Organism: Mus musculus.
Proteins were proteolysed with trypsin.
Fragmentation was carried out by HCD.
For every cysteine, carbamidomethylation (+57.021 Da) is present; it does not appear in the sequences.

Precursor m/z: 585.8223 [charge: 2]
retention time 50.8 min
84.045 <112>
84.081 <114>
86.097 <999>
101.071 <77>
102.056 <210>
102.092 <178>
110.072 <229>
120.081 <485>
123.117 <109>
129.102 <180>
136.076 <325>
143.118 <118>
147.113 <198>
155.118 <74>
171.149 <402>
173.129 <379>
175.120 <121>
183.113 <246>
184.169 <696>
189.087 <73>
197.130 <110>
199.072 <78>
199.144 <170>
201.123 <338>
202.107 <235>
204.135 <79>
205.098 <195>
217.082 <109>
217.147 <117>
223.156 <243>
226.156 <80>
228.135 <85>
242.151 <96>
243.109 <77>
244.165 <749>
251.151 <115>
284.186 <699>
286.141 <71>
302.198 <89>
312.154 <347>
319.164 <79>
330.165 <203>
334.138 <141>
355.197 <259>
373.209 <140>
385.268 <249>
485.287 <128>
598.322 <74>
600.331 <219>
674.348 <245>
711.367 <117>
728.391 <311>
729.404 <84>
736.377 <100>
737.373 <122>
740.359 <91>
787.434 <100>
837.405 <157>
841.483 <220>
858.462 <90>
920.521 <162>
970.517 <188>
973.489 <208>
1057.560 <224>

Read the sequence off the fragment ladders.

The precursor at m/z 585.8223, charge 2+, has a neutral mass of 1169.630 Da.

y series | from C-terminus | start H2O + H+ (19.018):
y1 147.113: +128.095 = K
y2 244.165: +97.052 = P
y3 373.209: +129.044 = E
y5 600.331: +227.122 = maybe A + R, or L/I + N, or Q + V; order not shown
y6 728.391: +128.060 = Q
y7 841.483: +113.092 = L/I
y8 970.517: +129.034 = E
y9 1057.560: +87.043 = S
Delta mass, final y ion to intact peptide (MH+): 113.08 = L/I

Stepping through the b ions from the N-terminus, beginning from a proton (1.007):
b2 201.123: +200.116 = maybe L/I + S, or T + V; order not shown
b3 330.165: +129.042 = E

Combined: LSELQ(227.122 Da)EPK. These steps give only the mass of each gap. I and L are not distinguished.

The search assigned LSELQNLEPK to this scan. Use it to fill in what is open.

- NL: calculated 227.127, observed 227.122
The peptide's calculated mass is 1169.629 Da.

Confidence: confident, 99%
Annotated peaks:
147.113	y1 +K
244.165	y2 +P
373.209	y3 +E
600.331	y5 +NL
728.391	y6 +Q
841.483	y7 +L
970.517	y8 +E
1057.560	y9 +S
201.123	b2 +LS
330.165	b3 +E
129.102	y1-H2O
226.156	y2-H2O
355.197	y3-H2O
711.367	y6-NH3
183.113	b2-H2O
312.154	b3-H2O
173.129	a2
84.045	E-H2O immonium
84.081	K-NH3 immonium
86.097	L/I immonium
101.071	Q immonium
102.056	E immonium